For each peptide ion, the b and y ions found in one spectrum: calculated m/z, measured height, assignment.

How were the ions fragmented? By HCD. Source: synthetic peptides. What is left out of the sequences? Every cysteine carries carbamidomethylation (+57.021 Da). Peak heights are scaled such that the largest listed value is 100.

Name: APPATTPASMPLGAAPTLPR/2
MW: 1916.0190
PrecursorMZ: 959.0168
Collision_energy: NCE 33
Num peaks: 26
169.097 29 b(2)
175.119 1 y(1)
266.150 25 b(3)
272.172 7 y(2)
337.187 10 b(4)
438.235 7 b(5)
539.282 11 b(6)
583.356 13 y(5)
654.393 4 y(6)
689.879 3 y(14)(2+)
725.430 1 y(7)
782.452 7 y(8)
794.404 1 b(9)
874.972 4 y(18)(2+)
895.536 3 y(9)
923.498 54 y(19)(2+)
925.445 3 b(10)
992.589 49 y(10)
1123.629 9 y(11)
1210.661 12 y(12)
1281.698 6 y(13)
1378.751 100 y(14)
1479.799 15 y(15)
1580.846 11 y(16)
1651.884 4 y(17)
1748.936 15 y(18)

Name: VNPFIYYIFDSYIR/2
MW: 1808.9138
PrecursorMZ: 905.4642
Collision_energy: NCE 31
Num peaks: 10
175.119 46 y(1)
214.119 59 b(2)
288.203 6 y(2)
311.171 13 b(3)
451.266 7 y(3)
458.240 9 b(4)
538.298 100 y(4)
653.325 13 y(5)
800.394 30 y(6)
913.478 30 y(7)

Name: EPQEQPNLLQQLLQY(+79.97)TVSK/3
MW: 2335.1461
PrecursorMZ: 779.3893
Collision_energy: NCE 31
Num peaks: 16
147.113 8 y(1)
234.145 23 y(2)
434.261 7 y(4)
459.720 18 y(7)(2+)
484.204 5 b(4)
516.262 5 y(8)(2+)
612.262 29 b(5)
677.291 32 y(5)
805.349 40 y(6)
823.358 17 b(7)
918.433 100 y(7)
936.442 34 b(8)
1031.517 33 y(8)
1049.526 21 b(9)
1159.576 7 y(9)
1177.585 6 b(10)

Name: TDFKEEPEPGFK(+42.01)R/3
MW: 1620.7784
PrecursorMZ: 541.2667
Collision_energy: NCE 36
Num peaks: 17
175.119 8 y(1)
217.082 14 b(2)
323.687 50 y(5)(2+)
345.224 3 y(2)
364.150 3 b(3)
375.669 1 b(6)(2+)
424.195 2 b(7)(2+)
492.293 9 y(3)
549.314 47 y(4)
621.288 7 b(5)
646.367 100 y(5)
750.330 20 b(6)
775.410 2 y(6)
847.383 3 b(7)
872.462 7 y(7)
976.426 3 b(8)
1130.548 2 y(9)

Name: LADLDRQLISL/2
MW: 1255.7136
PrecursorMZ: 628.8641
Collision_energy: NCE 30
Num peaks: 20
132.102 16 y(1)
185.128 25 b(2)
219.134 100 y(2)
300.155 19 b(3)
332.218 6 y(3)
406.717 23 b(7)(2+)
413.239 2 b(4)
463.259 22 b(8)(2+)
519.801 3 b(9)(2+)
563.317 6 b(10)(2+)
684.367 4 b(6)
729.462 3 y(6)
812.426 29 b(7)
844.489 11 y(7)
925.510 75 b(8)
957.573 6 y(8)
1038.594 68 b(9)
1072.600 22 y(9)
1125.626 6 b(10)
1143.637 8 y(10)

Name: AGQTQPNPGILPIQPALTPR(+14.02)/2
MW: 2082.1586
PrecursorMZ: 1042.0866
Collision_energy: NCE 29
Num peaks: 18
257.124 6 b(3)
358.172 13 b(4)
387.235 4 y(3)
486.231 25 b(5)
668.409 30 y(6)
693.927 36 y(13)(2+)
697.326 16 b(7)
796.468 6 y(7)
799.475 45 y(15)(2+)
964.485 13 b(10)
1006.604 100 y(9)
1077.569 13 b(11)
1119.688 56 y(10)
1232.772 6 y(11)
1289.794 5 y(12)
1386.847 84 y(13)
1500.890 6 y(14)
1597.942 89 y(15)

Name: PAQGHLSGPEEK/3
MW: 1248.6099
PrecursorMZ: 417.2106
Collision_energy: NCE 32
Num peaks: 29
147.113 32 y(1)
169.097 19 b(2)
246.122 42 b(5)(2+)
251.629 3 y(4)(2+)
276.155 37 y(2)
297.156 11 b(3)
302.664 7 b(6)(2+)
346.180 4 b(7)(2+)
354.177 11 b(4)
374.690 21 b(8)(2+)
380.198 2 y(7)(2+)
405.198 4 y(3)
423.217 8 b(9)(2+)
448.727 15 y(8)(2+)
477.238 12 y(9)(2+)
487.738 5 b(10)(2+)
491.236 66 b(5)
502.251 25 y(4)
541.267 10 y(10)(2+)
559.272 50 y(5)
576.786 27 y(11)(2+)
604.320 6 b(6)
646.304 100 y(6)
691.352 4 b(7)
748.374 17 b(8)
759.388 39 y(7)
896.447 7 y(8)
953.469 16 y(9)
974.469 3 b(10)

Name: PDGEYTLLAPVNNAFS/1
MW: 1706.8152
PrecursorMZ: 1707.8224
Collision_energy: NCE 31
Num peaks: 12
213.087 10 b(2)
270.108 17 b(3)
399.151 61 b(4)
552.241 12 y(5)
562.214 46 b(5)
663.262 35 b(6)
748.362 100 y(7)
776.346 40 b(7)
819.400 37 y(8)
889.430 34 b(8)
932.484 21 y(9)
960.467 30 b(9)

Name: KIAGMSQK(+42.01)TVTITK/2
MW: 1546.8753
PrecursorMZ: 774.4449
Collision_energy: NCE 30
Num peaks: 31
147.113 24 y(1)
242.186 16 b(2)
248.160 68 y(2)
313.223 16 b(3)
361.245 18 y(3)
370.245 11 b(4)
443.744 2 b(8)(2+)
462.292 37 y(4)
494.268 6 b(9)(2+)
501.285 21 b(5)
524.306 5 y(9)(2+)
561.361 7 y(5)
588.317 3 b(6)
594.326 13 b(11)(2+)
653.855 8 y(12)(2+)
662.408 24 y(6)
701.392 10 b(13)(2+)
710.397 10 y(13)(2+)
716.376 3 b(7)
832.514 15 y(7)
886.482 11 b(8)
987.529 14 b(9)
1047.604 53 y(9)
1086.598 24 b(10)
1178.645 16 y(10)
1187.645 22 b(11)
1235.666 41 y(11)
1300.729 17 b(12)
1306.703 100 y(12)
1401.777 14 b(13)
1419.788 22 y(13)

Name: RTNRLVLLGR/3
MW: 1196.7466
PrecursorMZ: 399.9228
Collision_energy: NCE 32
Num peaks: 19
173.116 2 y(3)(2+)
175.119 49 y(1)
229.658 3 y(4)(2+)
232.140 26 y(2)
258.156 11 b(2)
264.654 61 b(4)(2+)
321.196 9 b(5)(2+)
345.224 68 y(3)
370.730 21 b(6)(2+)
372.199 15 b(3)
413.785 16 y(7)(2+)
427.272 45 b(7)(2+)
458.309 100 y(4)
470.806 19 y(8)(2+)
483.814 22 b(8)(2+)
512.325 30 b(9)(2+)
521.330 91 y(9)(2+)
557.377 41 y(5)
670.461 24 y(6)

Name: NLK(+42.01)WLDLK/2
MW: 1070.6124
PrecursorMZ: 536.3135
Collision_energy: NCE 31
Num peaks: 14
147.113 20 y(1)
228.134 19 b(2)
260.197 62 y(2)
375.224 28 y(3)
398.240 46 b(3)
422.750 9 y(6)(2+)
479.292 10 y(7)(2+)
488.308 23 y(4)
584.319 5 b(4)
674.387 81 y(5)
697.403 2 b(5)
812.430 2 b(6)
844.493 100 y(6)
957.577 5 y(7)

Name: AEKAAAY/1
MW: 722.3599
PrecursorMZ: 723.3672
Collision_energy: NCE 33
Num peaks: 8
182.081 8 y(1)
201.087 13 b(2)
253.118 10 y(2)
329.182 29 b(3)
400.219 100 b(4)
471.256 67 b(5)
523.287 20 y(5)
542.293 36 b(6)

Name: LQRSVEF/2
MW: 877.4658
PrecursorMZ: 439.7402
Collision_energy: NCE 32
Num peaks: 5
166.086 100 y(1)
295.129 2 y(2)
485.283 49 b(4)
584.352 52 b(5)
713.394 58 b(6)